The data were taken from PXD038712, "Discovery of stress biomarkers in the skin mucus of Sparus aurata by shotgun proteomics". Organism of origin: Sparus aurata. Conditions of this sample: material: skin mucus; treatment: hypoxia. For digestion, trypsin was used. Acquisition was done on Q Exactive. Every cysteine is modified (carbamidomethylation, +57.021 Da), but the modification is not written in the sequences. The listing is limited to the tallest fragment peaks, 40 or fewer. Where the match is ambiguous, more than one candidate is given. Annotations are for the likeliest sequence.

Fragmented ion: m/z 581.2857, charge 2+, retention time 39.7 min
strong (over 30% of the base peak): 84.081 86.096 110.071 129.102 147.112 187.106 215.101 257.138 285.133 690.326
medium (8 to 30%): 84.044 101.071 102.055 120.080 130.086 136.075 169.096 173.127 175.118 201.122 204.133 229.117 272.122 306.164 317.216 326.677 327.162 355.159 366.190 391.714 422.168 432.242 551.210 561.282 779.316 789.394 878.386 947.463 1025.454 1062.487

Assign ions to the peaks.
147.112 -> y1 | 204.133 -> y2 | 317.216 -> y3 | 432.242 -> y4 | 561.282 -> y5 | 690.326 -> y6 | 789.394 -> y7 | 947.463 -> y9 | 1062.487 -> y10 | 215.101 -> b2 | 272.122 -> b3 | 129.102 -> y1-H2O | 130.086 -> y1-NH3 | 355.159 -> b4-H2O | 187.106 -> a2 | 173.127 -> internal-TV-CO | 201.122 -> internal-TV | 229.117 -> internal-VE | 84.044 -> Imm-E-H2O | 84.081 -> Imm-K-NH3 | 86.096 -> Imm-L/I | 102.055 -> Imm-E

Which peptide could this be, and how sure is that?
VDGTVEEDLGK (confidence 0.99)